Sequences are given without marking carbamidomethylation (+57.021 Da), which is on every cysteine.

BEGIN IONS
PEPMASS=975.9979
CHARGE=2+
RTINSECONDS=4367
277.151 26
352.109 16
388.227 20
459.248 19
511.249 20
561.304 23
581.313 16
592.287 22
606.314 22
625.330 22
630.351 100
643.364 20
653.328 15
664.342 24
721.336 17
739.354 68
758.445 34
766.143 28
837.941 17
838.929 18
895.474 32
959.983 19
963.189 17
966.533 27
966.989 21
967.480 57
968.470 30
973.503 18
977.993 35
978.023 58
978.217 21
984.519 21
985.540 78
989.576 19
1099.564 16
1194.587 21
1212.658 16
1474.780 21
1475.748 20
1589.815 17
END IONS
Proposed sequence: YLSLFDIDPEKPSWLK
Confidence in the match: very strong, 99%
Theoretical neutral mass: 1950.0139 Da | Cleavages seen: 8 of 15
Annotated peaks: y5 (630.351), y6 (758.445), y9 (1099.564), y10 (1212.658), y11++ (664.342), y12 (1474.780), y14++ (837.941), b2 (277.151), b6 (739.354), b8 (967.480), y8-H2O (966.533), b4-H2O (459.248), b5-H2O (606.314), b6-H2O (721.336), precursor-H2O++ (966.989)

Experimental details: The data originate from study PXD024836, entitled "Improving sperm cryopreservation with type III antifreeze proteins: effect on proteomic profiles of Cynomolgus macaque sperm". Experimental condition: organism: Macaca fascicularis; material: sperm. Digestion was done with trypsin. Measurements were performed with timsTOF Pro as the instrument.